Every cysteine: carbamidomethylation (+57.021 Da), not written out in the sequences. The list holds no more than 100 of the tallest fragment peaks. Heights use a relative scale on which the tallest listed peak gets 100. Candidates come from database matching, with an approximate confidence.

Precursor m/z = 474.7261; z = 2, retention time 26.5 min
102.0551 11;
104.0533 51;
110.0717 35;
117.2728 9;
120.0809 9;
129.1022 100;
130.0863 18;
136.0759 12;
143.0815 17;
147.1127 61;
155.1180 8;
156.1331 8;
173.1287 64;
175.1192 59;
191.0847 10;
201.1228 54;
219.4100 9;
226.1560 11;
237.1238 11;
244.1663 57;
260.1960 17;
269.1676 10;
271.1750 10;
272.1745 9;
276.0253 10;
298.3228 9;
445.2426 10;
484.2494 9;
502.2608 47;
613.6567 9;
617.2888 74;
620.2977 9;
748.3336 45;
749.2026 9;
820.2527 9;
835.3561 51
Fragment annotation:
  147.11 y1 +K
  244.17 y2 +P
  445.24 y5 +GGS
  502.26 y6 +G
  617.29 y7 +D
  748.33 y8 +M
  835.36 y9 +S
  201.12 b2 +LS
  129.10 y1-H2O
  130.09 y1-NH3
  226.16 y2-H2O
  484.25 y6-H2O
  173.13 a2
  104.05 immonium M
Suggested sequence: LSMDGGGSPK
ID confidence: 0.99
Theoretical neutral mass: 947.4382 Da
Matched intensity: 69%
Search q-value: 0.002
Source protein: Sodium/potassium-transporting ATPase subunit gamma (FXYD2, P54710)
Cleavage: one end was not made by the enzyme
Order not shown by the fragments: G6-S8

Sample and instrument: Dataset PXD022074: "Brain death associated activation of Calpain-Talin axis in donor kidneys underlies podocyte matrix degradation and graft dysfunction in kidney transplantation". The specimen is from Homo sapiens. Sample details: run type: fraction series; material: kidney cortex biopsy, pooled; fraction: gel slice 23. Proteins were digested with trypsin. Data were collected on Q Exactive HF.